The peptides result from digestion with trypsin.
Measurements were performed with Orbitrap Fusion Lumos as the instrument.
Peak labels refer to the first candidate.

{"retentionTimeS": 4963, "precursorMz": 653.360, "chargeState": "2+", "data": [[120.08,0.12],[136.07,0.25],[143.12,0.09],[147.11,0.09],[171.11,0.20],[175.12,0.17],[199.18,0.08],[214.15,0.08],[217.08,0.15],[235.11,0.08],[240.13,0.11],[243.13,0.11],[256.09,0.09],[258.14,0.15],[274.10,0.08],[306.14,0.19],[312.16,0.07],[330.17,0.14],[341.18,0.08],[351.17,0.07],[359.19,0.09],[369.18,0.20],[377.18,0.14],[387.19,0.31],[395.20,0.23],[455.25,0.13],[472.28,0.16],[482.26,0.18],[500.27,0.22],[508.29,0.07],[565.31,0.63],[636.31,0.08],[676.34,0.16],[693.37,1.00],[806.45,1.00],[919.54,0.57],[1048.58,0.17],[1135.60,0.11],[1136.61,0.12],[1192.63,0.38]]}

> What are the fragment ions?
693.37 is y6; 806.45 is y7; 565.31 is y5; 919.54 is y8; 1192.63 is y11; 387.19 is b4; 136.07 is Y immonium; 395.20 is y3; 500.27 is b5; 369.18 is b4-H2O; 171.11 is b2; 482.26 is b5-H2O; 1048.58 is y9; 175.12 is y1; 676.34 is y6-NH3; 472.28 is a5; 258.14 is b3; 217.08 is internal-SE; 330.17 is internal-SEL; 1136.61 is y10 iso1; 240.13 is b3-H2O; 1135.60 is y10; 243.13 is internal-EL; 256.09 is internal-GSE-H2O; 359.19 is a4; 143.12 is a2; 274.10 is internal-GSE; 312.16 is internal-SEL-H2O; 508.29 is y4

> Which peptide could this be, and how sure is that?
LGSELIQGLGYR, 99%